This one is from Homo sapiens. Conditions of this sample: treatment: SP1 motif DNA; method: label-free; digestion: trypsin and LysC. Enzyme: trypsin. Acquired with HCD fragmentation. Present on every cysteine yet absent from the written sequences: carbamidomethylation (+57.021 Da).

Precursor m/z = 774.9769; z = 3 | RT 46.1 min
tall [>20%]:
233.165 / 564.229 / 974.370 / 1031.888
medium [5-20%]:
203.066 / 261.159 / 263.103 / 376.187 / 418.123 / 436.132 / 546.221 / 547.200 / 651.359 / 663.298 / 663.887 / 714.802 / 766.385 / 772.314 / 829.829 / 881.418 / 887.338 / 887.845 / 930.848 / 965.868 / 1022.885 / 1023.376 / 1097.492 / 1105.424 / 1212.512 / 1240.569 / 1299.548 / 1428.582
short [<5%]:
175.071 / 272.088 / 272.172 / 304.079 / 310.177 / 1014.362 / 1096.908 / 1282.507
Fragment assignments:
y5 651.36
y6 +D 766.39
y7 +D 881.42
y9 +SE 1097.49
y10 +D 1212.51
y11 +S 1299.55
y12 +E 1428.58
y12(2+) 714.80
y13(2+) +D 772.31
y14(2+) +D 829.83
y15(2+) +D 887.34
y16(2+) +S 930.85
y17(2+) +S 974.37
y18(2+) +D 1031.89
y19(2+) +F 1105.42
b2 +LF 261.16
b3 +D 376.19
y11-NH3 1282.51
y17-NH3(2+) 965.87
y18-H2O(2+) 1022.89
y18-NH3(2+) 1023.38
y19-NH3(2+) 1096.91
a2 233.17
internal-SS 175.07
internal-DS 203.07
internal-FD 263.10
y15(2+) iso1 887.85
Suggested sequence: LFDSSDDDESDSEDDSNRFK 99%
Elemental formula: C93H135N25O45 | Share of listed intensity explained: 66% | Bonds covered: 14 of 19 | Protein match: Nucleolar protein 8 (NOL8, Q76FK4) | Protein's organism: Homo sapiens